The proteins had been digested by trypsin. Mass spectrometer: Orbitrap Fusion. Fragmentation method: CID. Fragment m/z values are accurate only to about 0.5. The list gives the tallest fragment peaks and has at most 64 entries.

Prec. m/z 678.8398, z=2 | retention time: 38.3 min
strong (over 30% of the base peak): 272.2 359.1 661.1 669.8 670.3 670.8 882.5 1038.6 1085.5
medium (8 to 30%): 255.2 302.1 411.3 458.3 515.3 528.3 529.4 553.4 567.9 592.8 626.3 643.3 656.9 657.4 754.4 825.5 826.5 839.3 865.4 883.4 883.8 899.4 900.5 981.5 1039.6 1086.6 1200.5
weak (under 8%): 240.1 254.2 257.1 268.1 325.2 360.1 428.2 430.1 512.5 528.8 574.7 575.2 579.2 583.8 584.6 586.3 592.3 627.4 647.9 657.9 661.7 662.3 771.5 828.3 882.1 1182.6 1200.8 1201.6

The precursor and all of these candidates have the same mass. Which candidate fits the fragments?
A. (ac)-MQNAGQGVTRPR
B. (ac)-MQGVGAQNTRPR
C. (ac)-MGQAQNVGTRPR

(ac)-MQGVGAQNTRPR, candidate B. Matched b and y ions: 9 for A, 16 for B and 11 for C.

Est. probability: 99%
Fragment matches: 359.1 b3, 669.8 p-H2O++, 1085.5 b10, 272.2 y2, 1038.6 y10-NH3, 302.1 b2, 626.3 y5-NH3, 515.3 b5, 458.3 b4, 754.4 y6-NH3, 899.4 y8, 1086.6 b10 M+1, 825.5 y7-NH3, 528.3 y10++, 1039.6 y10-NH3 M+1, 981.5 y9-NH3, 826.5 y7-NH3 M+1, 255.2 y2-NH3, 592.8 y11++, 529.4 y4, 900.5 y8 M+1, 643.3 y5, 411.3 y3-NH3, 627.4 y5-NH3 M+1, 360.1 b3 M+1, 1182.6 b11, 430.1 a4, 428.2 y3, 254.2 y2-H2O, 828.3 b8, 586.3 b6, 771.5 y6